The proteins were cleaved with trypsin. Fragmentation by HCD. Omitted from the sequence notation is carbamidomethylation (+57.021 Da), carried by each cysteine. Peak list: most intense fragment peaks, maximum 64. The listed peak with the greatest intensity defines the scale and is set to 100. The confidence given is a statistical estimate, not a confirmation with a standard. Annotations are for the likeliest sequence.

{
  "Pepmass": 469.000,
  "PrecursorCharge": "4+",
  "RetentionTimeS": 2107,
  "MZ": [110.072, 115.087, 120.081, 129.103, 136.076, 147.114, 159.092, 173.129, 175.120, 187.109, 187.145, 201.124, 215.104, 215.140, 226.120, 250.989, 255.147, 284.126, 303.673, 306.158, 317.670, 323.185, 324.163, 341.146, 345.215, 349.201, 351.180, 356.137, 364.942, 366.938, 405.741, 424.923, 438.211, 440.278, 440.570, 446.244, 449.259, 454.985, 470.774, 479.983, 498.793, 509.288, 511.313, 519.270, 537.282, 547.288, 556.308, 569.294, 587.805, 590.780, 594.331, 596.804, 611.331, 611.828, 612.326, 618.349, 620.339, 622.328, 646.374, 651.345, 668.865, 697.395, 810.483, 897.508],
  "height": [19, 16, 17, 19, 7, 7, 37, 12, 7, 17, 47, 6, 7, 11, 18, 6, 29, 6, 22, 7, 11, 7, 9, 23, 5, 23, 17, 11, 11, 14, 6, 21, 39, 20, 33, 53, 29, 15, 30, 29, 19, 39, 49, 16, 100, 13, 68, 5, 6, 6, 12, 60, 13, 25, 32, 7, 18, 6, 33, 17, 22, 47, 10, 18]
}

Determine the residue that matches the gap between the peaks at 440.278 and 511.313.
Gap of 71.035 observed, consistent with residue mass 71.037 for alanine (A).

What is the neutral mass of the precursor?
Subtract 1.00728 from the m/z and multiply the result by 4: 1871.971 Da.

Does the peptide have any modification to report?
Yes, record deamidation on N9.

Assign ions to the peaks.
147.114 -> y1, 440.278 -> y3, 511.313 -> y4, 697.395 -> y5, 349.201 -> y5++, 810.483 -> y6, 405.741 -> y6++, 897.508 -> y7, 449.259 -> y7++, 498.793 -> y8++, 556.308 -> y9++, 620.339 -> y10++, 668.865 -> y11++, 446.244 -> y11+++, 187.109 -> b2, 324.163 -> b3, 438.211 -> b5, 537.282 -> b6, 317.670 -> b7++, 129.103 -> y1-H2O, 611.331 -> y10-H2O++, 611.828 -> y10-NH3++, 306.158 -> b3-H2O, 519.270 -> b6-H2O, 509.288 -> a6, 173.129 -> internal SL-CO, 201.124 -> internal SL, 215.104 -> internal N(+0.98)V, 226.120 -> internal PQ, 341.146 -> internal PQN(+0.98), 351.180 -> internal VHGG, 110.072 -> immonium H, 159.092 -> immonium W, 612.326 -> y10-NH3++ M+1

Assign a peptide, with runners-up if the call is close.
SVHGGVPQN(+0.98)VSLWAHRK, probable, 90%